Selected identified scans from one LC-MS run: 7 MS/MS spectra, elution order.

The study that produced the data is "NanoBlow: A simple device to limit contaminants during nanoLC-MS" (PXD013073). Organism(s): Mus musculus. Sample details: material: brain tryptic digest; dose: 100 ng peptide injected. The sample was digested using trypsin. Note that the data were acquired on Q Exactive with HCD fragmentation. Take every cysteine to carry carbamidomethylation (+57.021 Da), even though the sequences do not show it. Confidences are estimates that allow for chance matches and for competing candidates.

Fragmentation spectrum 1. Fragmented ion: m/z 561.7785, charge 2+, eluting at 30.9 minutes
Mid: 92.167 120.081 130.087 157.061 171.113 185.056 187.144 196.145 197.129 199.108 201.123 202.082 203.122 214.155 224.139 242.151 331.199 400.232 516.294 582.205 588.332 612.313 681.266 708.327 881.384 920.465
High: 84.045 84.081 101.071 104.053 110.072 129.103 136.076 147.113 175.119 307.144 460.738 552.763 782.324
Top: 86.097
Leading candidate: QLVTVCDCK (0.90)
Modified residues: only the fixed ones
Backbone bonds with an ion: 6 of 8
Species: Mus musculus
Marked peaks: imm(Q-NH3) (84.045), imm(K-NH3) (84.081), imm(L/I) (86.097), a1 (101.071), y1-H2O (129.103), y1-NH3 (130.087), y1 (147.113), a2 (214.155), b2-H2O (224.139), b2 (242.151), y2 (307.144), parent-H2O^2+ (552.763), y4 (582.205), y5 (681.266), y6 (782.324), y7 (881.384)

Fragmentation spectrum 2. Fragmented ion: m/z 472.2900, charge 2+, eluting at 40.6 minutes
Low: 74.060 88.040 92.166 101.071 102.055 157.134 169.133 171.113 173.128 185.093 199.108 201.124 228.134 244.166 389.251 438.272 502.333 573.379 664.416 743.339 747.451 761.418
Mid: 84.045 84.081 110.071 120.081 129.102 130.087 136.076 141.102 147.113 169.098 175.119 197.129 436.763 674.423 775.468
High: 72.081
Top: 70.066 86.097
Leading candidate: APTTALTLR (0.90)
Modified residues: none
Backbone bonds with an ion: 7 of 8
Species: Mus musculus
Marked peaks: imm(P) (70.066), imm(T) (74.060), imm(L/I) (86.097), a2 (141.102), b2 (169.098), int PT-CO (171.113), y1 (175.119), int PT (199.108), y3 (389.251), y8^2+ (436.763), y4 (502.333), y5 (573.379), y6 (674.423), y7 (775.468)

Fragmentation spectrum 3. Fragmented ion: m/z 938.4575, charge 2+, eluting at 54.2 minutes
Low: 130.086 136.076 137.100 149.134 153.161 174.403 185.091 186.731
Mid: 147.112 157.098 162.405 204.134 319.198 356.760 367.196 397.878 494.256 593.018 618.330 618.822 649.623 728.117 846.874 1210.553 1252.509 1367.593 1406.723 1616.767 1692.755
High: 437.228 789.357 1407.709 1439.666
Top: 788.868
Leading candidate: WLHGLESQIQSDDYGK (0.90)
Modified residues: none
Backbone bonds with an ion: 5 of 15
Species: Mus musculus
Marked peaks: y1-NH3 (130.086), imm(Y) (136.076), y1 (147.112), y2 (204.134), y3 (367.196), b3 (437.228), y14^2+ (788.868), y13 (1439.666)

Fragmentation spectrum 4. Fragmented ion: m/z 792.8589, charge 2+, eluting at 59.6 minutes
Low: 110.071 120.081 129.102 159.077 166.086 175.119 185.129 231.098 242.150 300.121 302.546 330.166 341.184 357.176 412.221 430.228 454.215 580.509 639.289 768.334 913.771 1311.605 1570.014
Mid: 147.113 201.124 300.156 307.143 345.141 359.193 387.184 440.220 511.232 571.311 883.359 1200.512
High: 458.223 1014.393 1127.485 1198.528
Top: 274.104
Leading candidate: TGDIALMDEQGFCK (0.99)
Modified residues: only the fixed ones
Backbone bonds with an ion: 12 of 13
Species: Mus musculus
Marked peaks: imm(F) (120.081), y1-H2O (129.102), y1 (147.113), b2 (159.077), int IA (185.129), b3 (274.104), int DIA (300.156), y2 (307.143), int GDIA (357.176), a4 (359.193), b4 (387.184), a5 (430.228), b5-H2O (440.220), y3 (454.215), b5 (458.223), y4 (511.232), b6 (571.311), y5 (639.289), y6 (768.334), y7 (883.359), y8 (1014.393), y9 (1127.485), y10 (1198.528), y11 (1311.605)

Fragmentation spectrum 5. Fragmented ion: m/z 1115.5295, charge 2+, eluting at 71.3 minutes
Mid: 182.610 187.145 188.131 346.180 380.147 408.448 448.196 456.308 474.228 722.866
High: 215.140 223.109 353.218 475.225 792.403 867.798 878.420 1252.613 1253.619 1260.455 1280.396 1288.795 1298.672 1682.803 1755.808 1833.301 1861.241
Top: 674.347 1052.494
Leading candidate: TLMEPDQYSLGSYAPVSESR (0.90)
Modified residues: none
Backbone bonds with an ion: 6 of 19
Species: Mus musculus
Marked peaks: a2 (187.145), b2 (215.140), b3 (346.180), b4 (475.225), y6 (674.347), y16^2+ (878.420), y10 (1052.494), y12 (1252.613), y12 isotope (1253.619), y16 (1755.808)

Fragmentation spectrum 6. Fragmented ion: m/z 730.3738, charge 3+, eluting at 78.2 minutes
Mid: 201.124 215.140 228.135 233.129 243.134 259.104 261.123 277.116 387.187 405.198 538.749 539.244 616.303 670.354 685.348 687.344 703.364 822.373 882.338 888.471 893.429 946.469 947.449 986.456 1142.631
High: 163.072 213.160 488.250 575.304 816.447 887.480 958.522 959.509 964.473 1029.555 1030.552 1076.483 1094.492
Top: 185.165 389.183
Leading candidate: QKLEETSACLAAALQAVEEK (0.90)
Modified residues: only the fixed ones
Backbone bonds with an ion: 8 of 19
Species: Mus musculus
Marked peaks: y3-H2O (387.187), y3 (405.198), y5 (575.304), b11^2+ (616.303), y6-H2O (685.348), b13^2+ (687.344), y6 (703.364), y7 (816.447), y8 (887.480), y9 (958.522), y10 (1029.555), y10 isotope (1030.552), y11 (1142.631)

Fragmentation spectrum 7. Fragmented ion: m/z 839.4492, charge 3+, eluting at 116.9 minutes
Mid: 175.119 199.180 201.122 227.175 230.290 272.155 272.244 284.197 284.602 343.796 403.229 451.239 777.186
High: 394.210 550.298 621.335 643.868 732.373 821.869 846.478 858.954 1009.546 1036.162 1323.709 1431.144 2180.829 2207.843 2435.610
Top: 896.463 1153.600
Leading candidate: GLLTGEQTPPAQGLGSLFQAFVER (0.90)
Modified residues: none
Backbone bonds with an ion: 10 of 23
Species: Mus musculus
Marked peaks: y1 (175.119), int LL-CO (199.180), int SL (201.122), int LL (227.175), b3 (284.197), int PPAQ (394.210), y3 (403.229), y4 (550.298), y5 (621.335), y6-NH3 (732.373), y16^2+ (858.954), y7 (896.463), y8 (1009.546), y10 (1153.600), y12 (1323.709)